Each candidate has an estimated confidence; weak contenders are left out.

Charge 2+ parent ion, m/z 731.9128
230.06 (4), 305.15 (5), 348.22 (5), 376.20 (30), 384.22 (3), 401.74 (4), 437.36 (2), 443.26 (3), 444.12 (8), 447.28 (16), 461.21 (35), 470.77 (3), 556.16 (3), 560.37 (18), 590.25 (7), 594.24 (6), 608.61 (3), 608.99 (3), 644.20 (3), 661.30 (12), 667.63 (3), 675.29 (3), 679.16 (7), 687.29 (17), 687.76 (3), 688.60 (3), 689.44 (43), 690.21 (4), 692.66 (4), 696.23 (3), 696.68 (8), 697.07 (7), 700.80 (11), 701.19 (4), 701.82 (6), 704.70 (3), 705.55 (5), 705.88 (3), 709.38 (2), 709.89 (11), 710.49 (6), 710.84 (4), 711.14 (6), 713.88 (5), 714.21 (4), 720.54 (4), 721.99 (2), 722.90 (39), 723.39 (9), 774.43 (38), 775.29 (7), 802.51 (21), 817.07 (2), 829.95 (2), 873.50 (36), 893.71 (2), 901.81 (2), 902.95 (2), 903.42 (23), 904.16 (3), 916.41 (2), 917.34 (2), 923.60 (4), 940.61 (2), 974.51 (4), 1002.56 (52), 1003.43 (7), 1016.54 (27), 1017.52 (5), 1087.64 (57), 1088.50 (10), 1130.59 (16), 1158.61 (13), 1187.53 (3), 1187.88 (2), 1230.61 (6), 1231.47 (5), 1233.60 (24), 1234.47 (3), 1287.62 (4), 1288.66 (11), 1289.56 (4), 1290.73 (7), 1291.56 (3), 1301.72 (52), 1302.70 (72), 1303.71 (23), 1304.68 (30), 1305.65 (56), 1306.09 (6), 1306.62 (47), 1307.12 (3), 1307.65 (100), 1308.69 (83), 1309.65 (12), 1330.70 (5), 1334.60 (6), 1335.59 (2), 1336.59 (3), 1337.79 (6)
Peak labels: 1087.64 -> y10, 1002.56 -> b7, 689.44 -> b4, 722.90 -> parent-H2O 2+, 774.43 -> y7, 873.50 -> b6, 461.21 -> y4, 376.20 -> b1, 1016.54 -> y9, 903.42 -> y8, 802.51 -> b5, 560.37 -> b3, 1130.59 -> b8, 447.28 -> b2, 661.30 -> y6, 1288.66 -> b10, 1088.50 -> y10 M+1, 444.12 -> y4-NH3, 590.25 -> y5, 1003.43 -> b7 M+1, 775.29 -> y7 M+1, 348.22 -> a1, 1017.52 -> y9 M+1, 1289.56 -> b10 M+1
Proposed sequence: (+304.21)-AALELAEQGTR (near certain)
Elemental formula: C56[13C]7H108N16[15N]2O21; Backbone bonds with an ion: 9 of 10; Observed mass: 1461.811 Da

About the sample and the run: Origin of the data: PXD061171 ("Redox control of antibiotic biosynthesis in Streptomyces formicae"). Species of origin: Streptomyces formicae. Experimental condition: material: whole-cell biomass; medium: SFM agar; time: 5 days growth. The sample was digested using trypsin. Mass spectrometer Orbitrap Eclipse, fragmentation CID. Fragments were measured at unit resolution, so match them within 0.5 m/z.